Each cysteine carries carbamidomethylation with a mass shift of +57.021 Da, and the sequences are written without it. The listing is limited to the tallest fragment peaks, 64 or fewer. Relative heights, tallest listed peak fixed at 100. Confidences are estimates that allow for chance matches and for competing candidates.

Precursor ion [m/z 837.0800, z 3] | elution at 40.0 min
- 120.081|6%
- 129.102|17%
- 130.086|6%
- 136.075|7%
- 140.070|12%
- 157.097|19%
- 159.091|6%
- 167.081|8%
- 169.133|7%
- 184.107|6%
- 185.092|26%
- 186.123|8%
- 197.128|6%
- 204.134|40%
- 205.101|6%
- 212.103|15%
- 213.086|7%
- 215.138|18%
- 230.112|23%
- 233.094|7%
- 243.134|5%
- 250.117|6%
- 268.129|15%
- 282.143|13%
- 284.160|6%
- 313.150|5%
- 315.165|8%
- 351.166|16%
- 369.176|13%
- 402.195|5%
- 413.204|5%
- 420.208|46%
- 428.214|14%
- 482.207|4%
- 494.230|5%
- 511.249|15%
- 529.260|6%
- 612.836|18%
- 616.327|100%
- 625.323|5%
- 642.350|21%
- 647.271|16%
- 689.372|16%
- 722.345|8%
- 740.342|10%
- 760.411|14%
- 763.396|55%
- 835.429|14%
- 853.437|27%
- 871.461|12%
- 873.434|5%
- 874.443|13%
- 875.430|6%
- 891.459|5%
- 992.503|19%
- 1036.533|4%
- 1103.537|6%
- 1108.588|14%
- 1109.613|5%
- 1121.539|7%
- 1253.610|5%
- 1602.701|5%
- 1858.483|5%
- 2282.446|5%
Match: QTPTTQTLPSTTMETQFPVSEGK
Probability correct: 90%
Mods: none | Cleavages seen: 11 of 22 | Source protein: Probable threonine protease PRSS50 (PRSS50, Q9UI38) | Neutral mass: 2508.218 Da
What each peak is: 120.081 Imm-F, 129.102 y1-H2O, 130.086 y1-NH3, 157.097 int. PS-CO, 167.081 int. PS-H2O, 169.133 int. PV-CO, 185.092 int. PS, 186.123 y2-H2O, 197.128 int. PV, 204.134 y2, 205.101 int. TM-CO, 212.103 b2-H2O, 213.086 b2-NH3, 215.138 int. TL, 230.112 b2, 233.094 int. TM, 284.160 int. PVS, 315.165 y3-H2O, 402.195 y4-H2O, 413.204 int. PVSE, 420.208 y4, 428.214 b4, 511.249 b5-H2O, 529.260 b5, 616.327 y6, 647.271 int. PSTTME, 763.396 y7, 853.437 b8-H2O, 871.461 b8, 873.434 y8-H2O, 891.459 y8, 992.503 y9, 1103.537 y10-H2O, 1121.539 y10

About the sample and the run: The sample originates from Homo sapiens. Dissociation method: HCD.